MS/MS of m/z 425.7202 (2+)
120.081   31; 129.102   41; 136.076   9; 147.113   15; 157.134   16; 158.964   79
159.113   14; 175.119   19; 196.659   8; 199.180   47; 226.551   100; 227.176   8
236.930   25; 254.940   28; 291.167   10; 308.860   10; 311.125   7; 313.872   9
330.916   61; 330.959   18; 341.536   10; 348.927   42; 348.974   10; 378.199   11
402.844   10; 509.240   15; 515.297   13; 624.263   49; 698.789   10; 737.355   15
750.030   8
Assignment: LLDMSGSK, probability 99%
PTMs: none
Formula: C35H63N9O13S
Calculated monoisotopic mass: 849.4266 Da
Bonds covered: 6 of 7
Protein match: Proteasome subunit alpha type (FOMPIDRAFT_1021822, S8EHG6)
Order taken from the database: G6-S7
Annotation: 624.263 y6; 199.180 a2; 129.102 y1-H2O; 737.355 y7; 509.240 y5; 147.113 y1; 378.199 y4; 291.167 y3; 227.176 b2

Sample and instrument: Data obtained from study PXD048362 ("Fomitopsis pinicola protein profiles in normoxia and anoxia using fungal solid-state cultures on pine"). The sample was sourced from Fomitopsis pinicola. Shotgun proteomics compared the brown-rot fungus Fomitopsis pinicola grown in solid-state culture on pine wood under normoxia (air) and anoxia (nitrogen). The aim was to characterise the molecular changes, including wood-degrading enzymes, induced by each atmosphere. Digestion protease: trypsin. MS/MS acquired on Orbitrap Exploris 480.